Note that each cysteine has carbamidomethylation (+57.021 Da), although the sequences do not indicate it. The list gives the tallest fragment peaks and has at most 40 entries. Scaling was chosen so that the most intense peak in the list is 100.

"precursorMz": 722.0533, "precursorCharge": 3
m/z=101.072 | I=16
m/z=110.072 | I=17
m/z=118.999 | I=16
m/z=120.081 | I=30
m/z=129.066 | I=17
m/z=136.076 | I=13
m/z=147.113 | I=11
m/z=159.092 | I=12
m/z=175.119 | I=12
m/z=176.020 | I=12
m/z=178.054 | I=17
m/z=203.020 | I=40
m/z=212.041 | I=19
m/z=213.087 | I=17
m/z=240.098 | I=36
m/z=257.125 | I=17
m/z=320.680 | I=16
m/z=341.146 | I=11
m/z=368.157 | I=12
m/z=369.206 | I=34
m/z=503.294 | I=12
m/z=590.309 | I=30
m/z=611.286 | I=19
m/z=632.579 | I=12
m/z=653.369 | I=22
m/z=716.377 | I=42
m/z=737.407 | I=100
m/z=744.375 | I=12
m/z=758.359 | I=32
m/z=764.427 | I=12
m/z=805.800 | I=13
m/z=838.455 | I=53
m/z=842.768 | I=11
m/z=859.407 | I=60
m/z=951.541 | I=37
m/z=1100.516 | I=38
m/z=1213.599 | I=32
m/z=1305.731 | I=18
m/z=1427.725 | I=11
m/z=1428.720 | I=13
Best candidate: [Carbamyl]-RDQPAFTPSGILTPHALGSR
How sure: 99%
Calculated mass: 2163.1185 Da
Error: +9.0 ppm
Intensity explained: 66%
Backbone bonds with an ion: 10 of 19
Protein match: 5'-3' exoribonuclease 2 (XRN2, Q9H0D6)
Position in protein: 427-446
Neutral mass: 2163.138 Da
Residues the ladder does not order: R1-A5, P8-G10, A16-S19
Explained peaks:
m/z=101.072 | I=16 | ann=immonium Q
m/z=110.072 | I=17 | ann=immonium H
m/z=118.999 | I=16 | ann=?
m/z=120.081 | I=30 | ann=immonium F
m/z=129.066 | I=17 | ann=?
m/z=136.076 | I=13 | ann=?
m/z=147.113 | I=11 | ann=?
m/z=159.092 | I=12 | ann=?
m/z=175.119 | I=12 | ann=y1
m/z=176.020 | I=12 | ann=?
m/z=178.054 | I=17 | ann=?
m/z=203.020 | I=40 | ann=?
m/z=212.041 | I=19 | ann=?
m/z=213.087 | I=17 | ann=?
m/z=240.098 | I=36 | ann=?
m/z=257.125 | I=17 | ann=?
m/z=320.680 | I=16 | ann=y6^2+
m/z=341.146 | I=11 | ann=DQP internal
m/z=368.157 | I=12 | ann=?
m/z=369.206 | I=34 | ann=y7^2+
m/z=503.294 | I=12 | ann=y5
m/z=590.309 | I=30 | ann=?
m/z=611.286 | I=19 | ann=b5
m/z=632.579 | I=12 | ann=?
m/z=653.369 | I=22 | ann=y13^2+
m/z=716.377 | I=42 | ann=precursor-17^3+
m/z=737.407 | I=100 | ann=y7
m/z=744.375 | I=12 | ann=?
m/z=758.359 | I=32 | ann=b6
m/z=764.427 | I=12 | ann=?
m/z=805.800 | I=13 | ann=?
m/z=838.455 | I=53 | ann=y8
m/z=842.768 | I=11 | ann=?
m/z=859.407 | I=60 | ann=b7
m/z=951.541 | I=37 | ann=y9
m/z=1100.516 | I=38 | ann=b10
m/z=1213.599 | I=32 | ann=b11
m/z=1305.731 | I=18 | ann=y13
m/z=1427.725 | I=11 | ann=b13
m/z=1428.720 | I=13 | ann=b13 isotope

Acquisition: This one is from Homo sapiens. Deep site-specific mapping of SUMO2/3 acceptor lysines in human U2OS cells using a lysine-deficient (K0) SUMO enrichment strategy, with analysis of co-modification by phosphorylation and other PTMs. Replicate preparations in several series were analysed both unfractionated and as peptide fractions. Sample conditions: strain: U2OS; material: cells; method: Q Exactive HF. The protein sample was treated with trypsin for digestion. Fragment ions were generated by HCD.